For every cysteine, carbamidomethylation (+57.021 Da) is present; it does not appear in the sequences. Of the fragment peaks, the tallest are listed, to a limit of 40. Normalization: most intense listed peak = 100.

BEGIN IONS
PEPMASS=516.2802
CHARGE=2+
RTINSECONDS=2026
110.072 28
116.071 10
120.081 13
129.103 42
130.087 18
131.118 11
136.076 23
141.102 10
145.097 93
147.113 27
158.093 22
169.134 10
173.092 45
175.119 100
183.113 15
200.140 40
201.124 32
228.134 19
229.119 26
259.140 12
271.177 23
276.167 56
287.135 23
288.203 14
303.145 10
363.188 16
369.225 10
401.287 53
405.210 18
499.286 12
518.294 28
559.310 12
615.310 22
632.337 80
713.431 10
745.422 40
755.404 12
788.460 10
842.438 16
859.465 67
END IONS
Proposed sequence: TANINLETR
Certainty: 0.99
Monoisotopic mass: 1030.5407 Da
Error: +5.0 ppm
Share of listed intensity explained: 60%
Bonds covered: 7 of 8
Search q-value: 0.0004
Observed mass: 1030.546 Da
Order taken from the database: T1-A2
Peak labels: 175.119: y1 | 276.167: y2 | 405.210: y3 | 518.294: y4 | 632.337: y5 | 745.422: y6 | 859.465: y7 | 173.092: b2 | 287.135: b3 | 158.093: y1-NH3 | 615.310: y5-NH3 | 842.438: y7-NH3 | 145.097: a2 | 259.140: a3 | 200.140: int. NI-CO | 228.134: int. NI

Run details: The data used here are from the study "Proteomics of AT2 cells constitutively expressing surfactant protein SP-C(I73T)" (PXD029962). The sample analysed here came from Mus musculus. Proteomic comparison of isolated lung alveolar type 2 cells from postnatal day 21 mice. Mice carry the surfactant protein C I73T knock-in mutation, with or without AT2-specific Emc3 deletion, and are compared with controls. The aim is to see how Emc3 loss changes the proteome altered by the mutation. Sample details: strain: C57BL/6J; material: isolated lung alveolar type 2 cells; genotype: wild type (WT/CreERT). Proteolytic enzyme: trypsin. Fragment spectra were generated by HCD and measured on Q Exactive HF.